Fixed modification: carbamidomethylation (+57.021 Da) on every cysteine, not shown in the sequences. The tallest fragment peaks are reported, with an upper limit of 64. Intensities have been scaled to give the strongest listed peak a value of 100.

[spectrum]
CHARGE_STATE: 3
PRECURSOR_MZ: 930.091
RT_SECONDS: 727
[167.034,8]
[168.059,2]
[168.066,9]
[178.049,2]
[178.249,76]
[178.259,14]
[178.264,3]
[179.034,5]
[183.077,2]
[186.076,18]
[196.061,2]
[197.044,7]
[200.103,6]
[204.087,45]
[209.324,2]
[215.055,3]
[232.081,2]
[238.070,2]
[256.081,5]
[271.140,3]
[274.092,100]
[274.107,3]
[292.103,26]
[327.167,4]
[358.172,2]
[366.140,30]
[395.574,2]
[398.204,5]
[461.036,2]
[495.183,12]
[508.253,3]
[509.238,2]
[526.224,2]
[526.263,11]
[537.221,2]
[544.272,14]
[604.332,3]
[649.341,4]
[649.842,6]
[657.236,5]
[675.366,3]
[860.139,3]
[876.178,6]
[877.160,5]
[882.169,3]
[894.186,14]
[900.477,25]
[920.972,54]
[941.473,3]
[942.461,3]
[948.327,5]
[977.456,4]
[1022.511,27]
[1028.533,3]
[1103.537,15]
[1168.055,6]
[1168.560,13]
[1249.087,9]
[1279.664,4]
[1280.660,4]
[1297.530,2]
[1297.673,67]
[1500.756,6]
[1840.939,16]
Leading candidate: AQASSVPTAQPQAEGSLAK and O-linked sugar of composition HexNAc1Hex1NeuAc2 (+947.323 Da), position not fixed by the fragments
Posterior probability: 90%
Observed mass: 2787.251 Da
Peak assignments: 274.092 [NeuAc-H2O oxonium] | 1297.673 [y13] | 920.972 [Y0(2+)] | 204.087 [HexNAc oxonium] | 366.140 [HexHexNAc oxonium] | 1022.511 [Y1(2+)] | 292.103 [NeuAc oxonium] | 900.477 [y9] | 186.076 [HexNAc-H2O oxonium] | 1840.939 [Y0] | 544.272 [b6] | 526.263 [b6-H2O] | 168.066 [HexNAc-2H2O oxonium] | 649.842 [y13(2+) 13C] | 200.103 [b2] | 398.204 [internal-PTAQ] | 657.236 [HexHexNAcNeuAc oxonium] | 649.341 [y13(2+)] | 1280.660 [y13-H2O 13C] | 1279.664 [y13-H2O] | 1028.533 [y10] | 604.332 [y6] | 941.473 [b10] | 675.366 [y7] | 271.140 [b3] | 183.077 [b2-NH3] | 358.172 [b4]

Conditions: Sample source (organism): Homo sapiens. The protease here was trypsin. Precursors were fragmented using HCD; instrument: Orbitrap Fusion Lumos.